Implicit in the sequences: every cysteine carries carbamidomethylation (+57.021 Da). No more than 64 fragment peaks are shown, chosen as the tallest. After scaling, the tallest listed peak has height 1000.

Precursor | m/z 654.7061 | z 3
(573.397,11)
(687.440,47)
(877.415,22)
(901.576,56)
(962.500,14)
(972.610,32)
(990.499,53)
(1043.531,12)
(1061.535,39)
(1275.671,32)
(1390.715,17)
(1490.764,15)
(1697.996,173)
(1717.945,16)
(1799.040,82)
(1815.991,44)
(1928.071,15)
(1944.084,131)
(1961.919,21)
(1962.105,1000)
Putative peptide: YTGTRPSNLAK(+86.04)NTILVK
Est. probability: 0.90
PTMs: hydroxyisobutyrylation on K11
Calculated mass: 1961.0946 Da
Mass error: +1.0 ppm
Explained intensity: 89%
Bond coverage: 9 of 16
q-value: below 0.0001
Neutral mass: 1961.096 Da
Order not fixed by the main ion series: G3-N8, I14-V16
Labelled peaks: y5 573.397; y6 687.440; b8 877.415; y7 901.576; a9 962.500; y8 972.610; b9 990.499; b10-H2O 1043.531; b10 1061.535; b11 1275.671; b13 1490.764; y15 1697.996; y16 1799.040; b16 1815.991; prec 1962.105

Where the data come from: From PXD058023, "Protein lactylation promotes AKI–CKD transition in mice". Derived from Mus musculus. Experimental condition: material: kidney. The proteins had been digested by trypsin. Mass spectrometer used: timsTOF Pro. Multiply charged fragments may be listed at their singly charged m/z, since the data were charge-deconvoluted.